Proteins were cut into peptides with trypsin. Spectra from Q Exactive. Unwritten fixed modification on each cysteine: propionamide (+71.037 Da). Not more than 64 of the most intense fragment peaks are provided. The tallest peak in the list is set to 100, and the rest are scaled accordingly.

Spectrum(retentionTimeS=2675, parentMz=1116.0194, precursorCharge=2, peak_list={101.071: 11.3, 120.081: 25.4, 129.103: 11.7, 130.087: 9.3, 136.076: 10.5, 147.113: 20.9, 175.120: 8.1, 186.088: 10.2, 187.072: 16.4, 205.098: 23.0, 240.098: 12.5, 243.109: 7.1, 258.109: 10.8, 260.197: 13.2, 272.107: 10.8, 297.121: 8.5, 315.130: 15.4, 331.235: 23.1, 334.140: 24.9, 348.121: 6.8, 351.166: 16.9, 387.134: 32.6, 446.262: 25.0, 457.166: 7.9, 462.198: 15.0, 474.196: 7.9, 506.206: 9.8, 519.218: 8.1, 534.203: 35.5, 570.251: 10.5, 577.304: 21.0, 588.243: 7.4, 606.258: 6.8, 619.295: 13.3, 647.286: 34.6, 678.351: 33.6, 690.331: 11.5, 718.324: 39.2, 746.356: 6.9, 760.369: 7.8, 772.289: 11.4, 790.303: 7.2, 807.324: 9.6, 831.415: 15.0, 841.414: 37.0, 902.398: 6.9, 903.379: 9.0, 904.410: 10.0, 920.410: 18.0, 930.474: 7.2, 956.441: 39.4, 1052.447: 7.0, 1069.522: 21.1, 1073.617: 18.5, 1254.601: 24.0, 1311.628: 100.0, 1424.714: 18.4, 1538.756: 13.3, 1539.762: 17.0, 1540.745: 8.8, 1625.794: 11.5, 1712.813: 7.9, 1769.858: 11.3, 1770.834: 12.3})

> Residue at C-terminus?
The residue is lysine (K).

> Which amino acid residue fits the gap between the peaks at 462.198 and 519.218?
Delta = 57.020; match: glycine (G) (residue mass 57.021).

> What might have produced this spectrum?
  FGEQGSSNIGGQIDYTMDALK (prob. 99%)

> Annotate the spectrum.
m/z 101.07: Q immonium
m/z 120.08: F immonium
m/z 129.10: y_1-H2O
m/z 130.09: y_1-NH3
m/z 136.08: Y immonium
m/z 147.11: y_1
m/z 186.09: internal-QG
m/z 187.07: internal-GE
m/z 205.10: b_2
m/z 240.10: internal-EQ-H2O
m/z 243.11: internal-GGQ
m/z 258.11: internal-EQ
m/z 260.20: y_2
m/z 297.12: internal-GEQ-H2O
m/z 315.13: internal-GEQ
m/z 331.24: y_3
m/z 334.14: b_3
m/z 348.12: internal-TMD
m/z 446.26: y_4
m/z 462.20: b_4
m/z 519.22: b_5
m/z 577.30: y_5
m/z 588.24: b_6-H2O
m/z 606.26: b_6
m/z 619.30: y_11-NH3 2+
m/z 678.35: y_6
m/z 790.30: b_8-NH3
m/z 807.32: b_8
m/z 841.41: y_7
m/z 902.40: b_9-H2O
m/z 903.38: b_9-NH3
m/z 920.41: b_9
m/z 956.44: y_8
m/z 1069.52: y_9
m/z 1254.60: y_11
m/z 1311.63: y_12
m/z 1424.71: y_13
m/z 1538.76: y_14
m/z 1539.76: y_14 13C
m/z 1625.79: y_15
m/z 1712.81: y_16
m/z 1769.86: y_17

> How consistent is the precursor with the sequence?
m/z (calc) = 1116.0179; error = +1.4 ppm.

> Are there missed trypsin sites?
Missed sites: 0.

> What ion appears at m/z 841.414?
What appears at m/z 841.414 is y_7, namely the last 7 residues (YTMDALK), charge 1+.